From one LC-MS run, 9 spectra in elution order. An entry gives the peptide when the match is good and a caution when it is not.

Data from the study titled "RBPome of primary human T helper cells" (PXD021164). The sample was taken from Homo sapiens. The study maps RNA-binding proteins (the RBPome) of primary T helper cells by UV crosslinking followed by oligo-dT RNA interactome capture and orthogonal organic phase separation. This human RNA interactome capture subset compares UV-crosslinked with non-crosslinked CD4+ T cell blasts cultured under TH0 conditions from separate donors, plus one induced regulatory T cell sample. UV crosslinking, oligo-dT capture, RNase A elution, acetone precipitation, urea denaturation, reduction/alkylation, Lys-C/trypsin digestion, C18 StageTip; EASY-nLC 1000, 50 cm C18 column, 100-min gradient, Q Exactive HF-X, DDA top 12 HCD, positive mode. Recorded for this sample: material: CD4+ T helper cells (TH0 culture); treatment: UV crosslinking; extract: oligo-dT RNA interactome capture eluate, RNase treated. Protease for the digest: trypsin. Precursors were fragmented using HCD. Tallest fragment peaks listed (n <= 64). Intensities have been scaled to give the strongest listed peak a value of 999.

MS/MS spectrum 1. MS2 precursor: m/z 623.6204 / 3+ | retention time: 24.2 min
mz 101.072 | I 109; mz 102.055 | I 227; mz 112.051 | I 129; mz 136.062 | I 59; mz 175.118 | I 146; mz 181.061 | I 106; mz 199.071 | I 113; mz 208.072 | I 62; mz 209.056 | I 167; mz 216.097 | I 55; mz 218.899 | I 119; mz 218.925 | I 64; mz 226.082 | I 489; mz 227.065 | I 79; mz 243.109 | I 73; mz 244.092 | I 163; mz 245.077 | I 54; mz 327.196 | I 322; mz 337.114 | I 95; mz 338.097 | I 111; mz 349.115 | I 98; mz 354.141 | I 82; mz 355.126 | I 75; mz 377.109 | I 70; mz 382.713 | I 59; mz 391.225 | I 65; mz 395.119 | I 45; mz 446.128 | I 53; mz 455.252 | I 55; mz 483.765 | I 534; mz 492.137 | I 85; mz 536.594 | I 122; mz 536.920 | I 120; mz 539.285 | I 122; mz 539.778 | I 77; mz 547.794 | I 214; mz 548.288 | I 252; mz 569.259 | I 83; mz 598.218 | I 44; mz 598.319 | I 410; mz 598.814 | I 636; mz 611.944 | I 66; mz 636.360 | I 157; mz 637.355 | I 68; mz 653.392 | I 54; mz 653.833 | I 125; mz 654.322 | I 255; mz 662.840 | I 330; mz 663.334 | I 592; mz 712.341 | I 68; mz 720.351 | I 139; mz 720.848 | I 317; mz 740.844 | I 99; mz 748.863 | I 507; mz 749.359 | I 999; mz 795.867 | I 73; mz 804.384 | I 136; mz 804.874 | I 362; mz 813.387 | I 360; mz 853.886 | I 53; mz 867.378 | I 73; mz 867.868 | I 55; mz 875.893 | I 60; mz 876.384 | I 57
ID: ENQGDETQ[Deamidated]GQQPPQRR (confidence 75%); or ENQ[Deamidated]GDETQGQQPPQRR (confidence 15%)
The fragments leave the site open.
Assigned peaks, taking the likeliest candidate: y13(2+) at 749.359, y10(2+) at 598.814, y11(2+) at 663.334, y8(2+) at 483.765, b2-H2O at 226.082, y14-NH3(2+) at 804.874, y14(2+) at 813.387, y5(2+) at 327.196, y12(2+) at 720.848, y11-H2O(2+) at 654.322, y9(2+) at 548.288, a1 at 102.055, b2 at 244.092, y5-NH3 at 636.360, y1 at 175.118, y14-H2O(2+) at 804.384, imm(Q) at 101.072, y13-NH3(2+) at 740.844, b3-H2O at 354.141, b2-NH3 at 227.065, y9-NH3(2+) at 539.778, b3-NH3 at 355.126, int NQ at 243.109, y12-NH3(2+) at 712.341, y6(2+) at 391.225, y6-NH3(2+) at 382.713, a2 at 216.097, y7(2+) at 455.252, y5 at 653.392, int DE at 245.077

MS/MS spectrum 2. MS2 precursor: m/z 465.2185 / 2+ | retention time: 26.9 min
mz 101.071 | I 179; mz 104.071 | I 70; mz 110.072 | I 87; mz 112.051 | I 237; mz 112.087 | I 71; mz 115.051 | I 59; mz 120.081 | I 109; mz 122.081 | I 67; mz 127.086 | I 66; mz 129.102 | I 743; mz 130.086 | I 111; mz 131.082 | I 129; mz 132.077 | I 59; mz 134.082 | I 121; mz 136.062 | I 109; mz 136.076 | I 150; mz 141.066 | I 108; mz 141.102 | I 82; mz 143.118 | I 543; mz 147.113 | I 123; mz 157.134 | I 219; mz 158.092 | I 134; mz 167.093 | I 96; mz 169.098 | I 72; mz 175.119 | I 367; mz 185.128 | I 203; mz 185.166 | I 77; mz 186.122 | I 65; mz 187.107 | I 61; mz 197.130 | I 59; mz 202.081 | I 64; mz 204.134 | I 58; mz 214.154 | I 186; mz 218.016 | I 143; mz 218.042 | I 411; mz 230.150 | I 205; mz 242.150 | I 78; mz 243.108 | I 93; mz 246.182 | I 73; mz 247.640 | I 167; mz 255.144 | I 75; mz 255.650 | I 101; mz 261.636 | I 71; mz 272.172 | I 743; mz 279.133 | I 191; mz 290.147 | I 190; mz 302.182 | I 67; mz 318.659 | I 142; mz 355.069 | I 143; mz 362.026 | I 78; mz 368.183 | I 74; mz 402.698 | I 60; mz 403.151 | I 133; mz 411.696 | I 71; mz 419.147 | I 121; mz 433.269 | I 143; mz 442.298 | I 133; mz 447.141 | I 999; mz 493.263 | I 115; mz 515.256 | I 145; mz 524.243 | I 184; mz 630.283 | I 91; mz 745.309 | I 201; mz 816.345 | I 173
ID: IADDAD[Carbamidomethyl]PR (confidence 70%)
Assigned peaks: y2 at 272.172, y1 at 175.119, a2 at 157.134, b2 at 185.128, y6 at 745.309, y7 at 816.345, y4 at 515.256, y1-NH3 at 158.092, y5 at 630.283, y2-NH3 at 255.144, imm(R-NH3) at 112.087

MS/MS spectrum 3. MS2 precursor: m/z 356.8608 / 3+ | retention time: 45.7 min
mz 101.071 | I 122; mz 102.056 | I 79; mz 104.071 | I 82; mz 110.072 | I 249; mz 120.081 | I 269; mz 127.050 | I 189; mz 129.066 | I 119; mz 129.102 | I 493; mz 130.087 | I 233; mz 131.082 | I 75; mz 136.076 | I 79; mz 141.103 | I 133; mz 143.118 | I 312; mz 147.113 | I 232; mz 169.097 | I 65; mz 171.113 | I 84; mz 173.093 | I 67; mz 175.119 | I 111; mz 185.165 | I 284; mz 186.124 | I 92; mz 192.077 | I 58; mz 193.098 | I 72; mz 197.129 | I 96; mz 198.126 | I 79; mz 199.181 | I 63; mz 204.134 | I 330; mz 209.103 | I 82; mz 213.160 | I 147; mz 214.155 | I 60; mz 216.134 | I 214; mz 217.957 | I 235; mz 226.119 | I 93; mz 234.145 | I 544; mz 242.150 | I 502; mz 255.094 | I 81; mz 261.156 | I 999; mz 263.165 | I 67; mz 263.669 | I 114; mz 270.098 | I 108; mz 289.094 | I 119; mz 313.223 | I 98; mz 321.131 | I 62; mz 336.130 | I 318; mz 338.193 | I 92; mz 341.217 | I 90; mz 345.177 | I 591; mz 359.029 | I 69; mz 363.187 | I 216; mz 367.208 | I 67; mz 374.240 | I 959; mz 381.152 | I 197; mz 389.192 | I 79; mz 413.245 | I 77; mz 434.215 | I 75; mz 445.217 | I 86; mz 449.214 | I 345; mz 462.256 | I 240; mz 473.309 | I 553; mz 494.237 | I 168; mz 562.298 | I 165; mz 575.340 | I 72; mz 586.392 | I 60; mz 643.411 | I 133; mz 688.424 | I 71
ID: [Carbamidomethyl]-DAHLLVESK (confidence 55%); or D[Carbamidomethyl]AHLLVESK (confidence 10%); or DAH[Carbamidomethyl]LLVESK (confidence 5%)
The fragments leave the site open.
Assigned peaks, taking the likeliest candidate: y3-H2O at 345.177, y2 at 234.145, y1-H2O at 129.102, imm(H) at 110.072, y4 at 462.256, y1-NH3 at 130.087, y1 at 147.113, y3 at 363.187, y2-H2O at 216.134, b3 at 381.152, b4 at 494.237, imm(E) at 102.056, y7(2+) at 413.245, y5 at 575.340, y6 at 688.424, y3-H2O(2+) at 173.093

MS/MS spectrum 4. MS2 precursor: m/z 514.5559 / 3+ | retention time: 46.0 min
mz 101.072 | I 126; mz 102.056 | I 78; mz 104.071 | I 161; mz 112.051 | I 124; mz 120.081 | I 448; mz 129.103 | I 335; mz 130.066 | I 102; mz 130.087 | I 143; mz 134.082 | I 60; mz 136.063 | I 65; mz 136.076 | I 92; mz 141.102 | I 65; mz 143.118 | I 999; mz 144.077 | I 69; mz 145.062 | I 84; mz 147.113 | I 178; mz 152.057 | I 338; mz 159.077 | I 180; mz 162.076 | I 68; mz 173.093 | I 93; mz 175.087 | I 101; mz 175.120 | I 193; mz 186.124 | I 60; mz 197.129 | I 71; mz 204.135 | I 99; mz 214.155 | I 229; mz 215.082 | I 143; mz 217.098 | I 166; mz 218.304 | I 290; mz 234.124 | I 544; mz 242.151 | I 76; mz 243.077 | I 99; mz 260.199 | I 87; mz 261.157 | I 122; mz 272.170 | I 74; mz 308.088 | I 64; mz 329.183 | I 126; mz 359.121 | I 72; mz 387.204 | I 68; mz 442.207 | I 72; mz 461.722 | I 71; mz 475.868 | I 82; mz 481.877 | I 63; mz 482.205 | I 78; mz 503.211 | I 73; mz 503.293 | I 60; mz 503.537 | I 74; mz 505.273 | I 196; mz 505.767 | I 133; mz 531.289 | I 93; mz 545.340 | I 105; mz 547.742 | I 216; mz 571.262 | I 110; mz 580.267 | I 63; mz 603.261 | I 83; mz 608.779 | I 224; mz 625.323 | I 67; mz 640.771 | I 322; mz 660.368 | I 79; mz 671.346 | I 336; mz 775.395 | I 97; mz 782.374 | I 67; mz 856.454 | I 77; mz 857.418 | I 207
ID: NFGED[Carbamidomethyl]M[Oxidation]DDERLK (confidence 70%)
Assigned peaks: a2 at 234.124, imm(F) at 120.081, y1-H2O at 129.103, y10(2+) at 640.771, y10-CH4SO(2+) at 608.779, y8(2+) at 547.742, y1 at 147.113, y1-NH3 at 130.087, y4 at 545.340, y6 at 775.395, y2 at 260.199, y9-H2O(2+) at 603.261, y5 at 660.368, imm(E) at 102.056, int GED[Carbamidomethyl] at 359.121, y7(2+) at 461.722

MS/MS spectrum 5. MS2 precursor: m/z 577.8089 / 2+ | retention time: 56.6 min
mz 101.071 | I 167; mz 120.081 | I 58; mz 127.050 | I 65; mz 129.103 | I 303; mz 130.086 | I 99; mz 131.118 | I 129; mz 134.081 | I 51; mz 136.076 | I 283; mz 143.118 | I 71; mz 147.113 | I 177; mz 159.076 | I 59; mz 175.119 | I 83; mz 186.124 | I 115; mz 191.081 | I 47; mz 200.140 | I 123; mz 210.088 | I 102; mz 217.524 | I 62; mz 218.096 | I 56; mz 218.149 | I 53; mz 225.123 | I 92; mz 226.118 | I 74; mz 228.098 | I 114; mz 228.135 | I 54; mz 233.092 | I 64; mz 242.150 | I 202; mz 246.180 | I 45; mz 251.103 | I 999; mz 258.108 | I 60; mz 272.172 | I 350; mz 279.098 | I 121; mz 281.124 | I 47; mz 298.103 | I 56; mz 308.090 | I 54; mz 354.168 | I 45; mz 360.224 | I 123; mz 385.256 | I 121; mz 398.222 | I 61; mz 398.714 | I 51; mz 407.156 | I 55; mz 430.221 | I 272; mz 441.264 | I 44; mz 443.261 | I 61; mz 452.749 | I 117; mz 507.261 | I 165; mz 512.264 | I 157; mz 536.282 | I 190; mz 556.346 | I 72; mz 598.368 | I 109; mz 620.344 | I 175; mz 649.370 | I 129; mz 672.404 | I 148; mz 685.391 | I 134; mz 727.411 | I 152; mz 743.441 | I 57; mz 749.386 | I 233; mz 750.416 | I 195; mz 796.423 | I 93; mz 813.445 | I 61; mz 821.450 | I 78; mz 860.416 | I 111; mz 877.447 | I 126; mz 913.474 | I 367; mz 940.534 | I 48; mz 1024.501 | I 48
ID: IQE[Carbamidomethyl]ENVIPR (confidence 75%)
Assigned peaks: y7 at 913.474, y2 at 272.172, b2 at 242.150, imm(Q) at 101.071, y8-H2O(2+) at 512.264, y6 at 727.411, y3 at 385.256, y5 at 598.368, b2-NH3 at 225.123, y1 at 175.119, y8-NH3 at 1024.501

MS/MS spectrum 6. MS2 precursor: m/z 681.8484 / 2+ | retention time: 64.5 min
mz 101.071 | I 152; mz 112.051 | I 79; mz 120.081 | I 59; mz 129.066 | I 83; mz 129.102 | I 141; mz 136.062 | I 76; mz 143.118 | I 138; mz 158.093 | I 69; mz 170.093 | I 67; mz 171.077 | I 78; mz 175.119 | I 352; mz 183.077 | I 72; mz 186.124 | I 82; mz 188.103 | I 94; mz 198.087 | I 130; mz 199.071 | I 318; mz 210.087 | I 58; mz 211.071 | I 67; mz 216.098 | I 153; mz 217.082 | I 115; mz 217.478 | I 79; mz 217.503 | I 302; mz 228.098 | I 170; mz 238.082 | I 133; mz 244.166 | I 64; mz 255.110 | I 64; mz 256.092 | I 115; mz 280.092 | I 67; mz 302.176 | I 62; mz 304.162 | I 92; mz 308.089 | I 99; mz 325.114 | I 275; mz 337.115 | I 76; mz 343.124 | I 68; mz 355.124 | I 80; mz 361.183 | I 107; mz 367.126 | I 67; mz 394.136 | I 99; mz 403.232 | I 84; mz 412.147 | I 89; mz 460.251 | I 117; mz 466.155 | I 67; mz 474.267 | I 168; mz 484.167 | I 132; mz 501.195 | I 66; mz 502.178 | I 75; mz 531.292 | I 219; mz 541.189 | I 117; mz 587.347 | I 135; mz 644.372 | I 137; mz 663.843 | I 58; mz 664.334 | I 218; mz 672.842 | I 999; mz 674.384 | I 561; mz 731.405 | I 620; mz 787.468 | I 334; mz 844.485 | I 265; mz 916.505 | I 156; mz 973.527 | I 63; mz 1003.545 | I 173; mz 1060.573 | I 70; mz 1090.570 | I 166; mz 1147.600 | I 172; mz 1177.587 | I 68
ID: QSSSEISLAVE[Carbamidomethyl]R (confidence 70%)
Assigned peaks: p-H2O(2+) at 672.842, y6 at 731.405, y1 at 175.119, b2-NH3 at 199.071, y7 at 844.485, y4 at 531.292, y10 at 1147.600, b2 at 216.098, a1 at 101.071, y5 at 644.372, b2-H2O at 198.087, y3 at 460.251, int SE at 217.082, y2 at 361.183, a2 at 188.103, b5-NH3 at 502.178, y9 at 1060.573, y1-NH3 at 158.093, b5-H2O at 501.195, y8 at 973.527

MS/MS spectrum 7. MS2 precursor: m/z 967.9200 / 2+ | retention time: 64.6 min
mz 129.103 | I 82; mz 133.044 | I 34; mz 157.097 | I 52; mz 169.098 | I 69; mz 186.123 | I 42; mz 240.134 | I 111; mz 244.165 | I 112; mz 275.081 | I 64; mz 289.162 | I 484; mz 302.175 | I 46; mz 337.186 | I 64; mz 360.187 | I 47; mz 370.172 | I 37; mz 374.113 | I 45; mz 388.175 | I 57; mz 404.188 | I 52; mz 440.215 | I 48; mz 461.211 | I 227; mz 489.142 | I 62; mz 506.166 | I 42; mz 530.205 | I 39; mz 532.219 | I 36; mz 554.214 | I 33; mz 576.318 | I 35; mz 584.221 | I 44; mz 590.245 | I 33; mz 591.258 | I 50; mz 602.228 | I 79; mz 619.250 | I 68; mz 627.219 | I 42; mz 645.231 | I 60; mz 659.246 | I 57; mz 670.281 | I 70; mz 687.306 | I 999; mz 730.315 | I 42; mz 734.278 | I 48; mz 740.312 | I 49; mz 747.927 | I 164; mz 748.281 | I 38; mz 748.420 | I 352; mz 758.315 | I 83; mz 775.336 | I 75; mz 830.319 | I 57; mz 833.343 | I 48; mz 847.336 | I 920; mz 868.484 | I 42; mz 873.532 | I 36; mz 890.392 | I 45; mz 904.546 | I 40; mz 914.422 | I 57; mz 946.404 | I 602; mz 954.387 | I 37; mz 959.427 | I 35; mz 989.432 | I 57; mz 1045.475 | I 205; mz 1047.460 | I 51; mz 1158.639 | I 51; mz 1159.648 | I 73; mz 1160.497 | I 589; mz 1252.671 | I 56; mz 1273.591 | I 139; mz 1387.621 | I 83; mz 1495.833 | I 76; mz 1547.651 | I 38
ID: none found

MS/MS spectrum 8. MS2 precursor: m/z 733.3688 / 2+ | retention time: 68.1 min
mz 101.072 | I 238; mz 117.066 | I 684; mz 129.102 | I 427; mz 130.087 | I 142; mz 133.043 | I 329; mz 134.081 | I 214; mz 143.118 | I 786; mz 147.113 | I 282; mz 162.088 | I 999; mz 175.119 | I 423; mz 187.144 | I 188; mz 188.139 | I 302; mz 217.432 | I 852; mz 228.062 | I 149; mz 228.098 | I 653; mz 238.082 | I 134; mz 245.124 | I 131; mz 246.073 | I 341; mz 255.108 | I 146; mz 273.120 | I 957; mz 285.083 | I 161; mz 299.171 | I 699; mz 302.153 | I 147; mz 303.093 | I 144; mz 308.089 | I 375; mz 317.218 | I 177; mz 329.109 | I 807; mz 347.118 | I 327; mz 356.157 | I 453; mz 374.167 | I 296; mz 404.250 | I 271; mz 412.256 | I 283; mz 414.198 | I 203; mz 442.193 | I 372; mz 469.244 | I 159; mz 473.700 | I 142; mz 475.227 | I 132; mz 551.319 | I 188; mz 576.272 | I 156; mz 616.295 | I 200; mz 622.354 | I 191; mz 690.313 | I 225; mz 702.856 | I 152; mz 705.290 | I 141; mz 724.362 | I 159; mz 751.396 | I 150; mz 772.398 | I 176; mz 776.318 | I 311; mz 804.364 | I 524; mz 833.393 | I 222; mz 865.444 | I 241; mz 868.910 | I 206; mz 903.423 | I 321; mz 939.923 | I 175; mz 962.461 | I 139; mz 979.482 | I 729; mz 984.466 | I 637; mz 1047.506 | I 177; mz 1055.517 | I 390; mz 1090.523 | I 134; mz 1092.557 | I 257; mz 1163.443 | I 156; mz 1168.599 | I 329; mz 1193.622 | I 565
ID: [Carbamidomethyl]-SQTINNEAFSGIK (confidence 70%)
Assigned peaks: b2 at 273.120, y9 at 979.482, a1 at 117.066, y11 at 1193.622, b3-H2O at 356.157, y1-H2O at 129.102, b3 at 374.167, y1 at 147.113, y4 at 404.250, y10 at 1092.557, y8 at 865.444, imm(Q) at 101.072, y6 at 622.354, y5 at 551.319, y3 at 317.218, p-H2O(2+) at 724.362, b4-H2O at 469.244, y7 at 751.396, b2-H2O at 255.108, y1-NH3 at 130.087, y9-NH3 at 962.461, a2 at 245.124

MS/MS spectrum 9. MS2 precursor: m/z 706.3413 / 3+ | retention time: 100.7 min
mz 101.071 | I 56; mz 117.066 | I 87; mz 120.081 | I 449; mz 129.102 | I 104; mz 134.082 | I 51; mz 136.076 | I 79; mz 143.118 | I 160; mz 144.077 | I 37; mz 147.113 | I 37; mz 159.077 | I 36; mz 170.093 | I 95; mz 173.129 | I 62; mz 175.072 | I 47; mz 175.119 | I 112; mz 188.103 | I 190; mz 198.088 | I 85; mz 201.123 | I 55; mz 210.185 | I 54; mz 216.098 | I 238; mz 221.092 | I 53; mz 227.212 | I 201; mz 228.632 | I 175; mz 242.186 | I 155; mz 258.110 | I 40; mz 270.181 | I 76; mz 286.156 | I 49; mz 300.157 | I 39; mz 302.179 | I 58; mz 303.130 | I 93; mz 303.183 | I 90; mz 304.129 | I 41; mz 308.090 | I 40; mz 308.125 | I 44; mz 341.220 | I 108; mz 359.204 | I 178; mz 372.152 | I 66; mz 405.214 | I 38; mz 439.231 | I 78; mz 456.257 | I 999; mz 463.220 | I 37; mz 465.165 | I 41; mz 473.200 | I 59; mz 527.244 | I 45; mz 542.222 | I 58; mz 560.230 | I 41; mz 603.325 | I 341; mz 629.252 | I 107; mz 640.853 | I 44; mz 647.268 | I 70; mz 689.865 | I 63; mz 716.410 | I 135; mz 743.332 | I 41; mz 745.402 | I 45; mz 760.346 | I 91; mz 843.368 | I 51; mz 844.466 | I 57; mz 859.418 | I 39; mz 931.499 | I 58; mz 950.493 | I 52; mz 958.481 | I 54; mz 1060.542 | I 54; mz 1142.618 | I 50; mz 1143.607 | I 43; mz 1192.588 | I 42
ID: [Carbamidomethyl]-SASSTSSLFSSSSQLFPPSR (confidence 70%)
Assigned peaks: y4 at 456.257, imm(F) at 120.081, y5 at 603.325, b2 at 216.098, a2 at 188.103, y3 at 359.204, y4(2+) at 228.632, y6 at 716.410, y1 at 175.119, b3 at 303.130, b8-H2O at 760.346, a1 at 117.066, b2-H2O at 198.088, y4-NH3 at 439.231, b7-H2O at 647.268, b4-H2O at 372.152, int SL-CO at 173.129, b5-H2O at 473.200, y8 at 931.499, y7 at 844.466, imm(Q) at 101.071, int SL at 201.123, int SS at 175.072, y11 at 1192.588, b6-H2O at 560.230, int AS at 159.077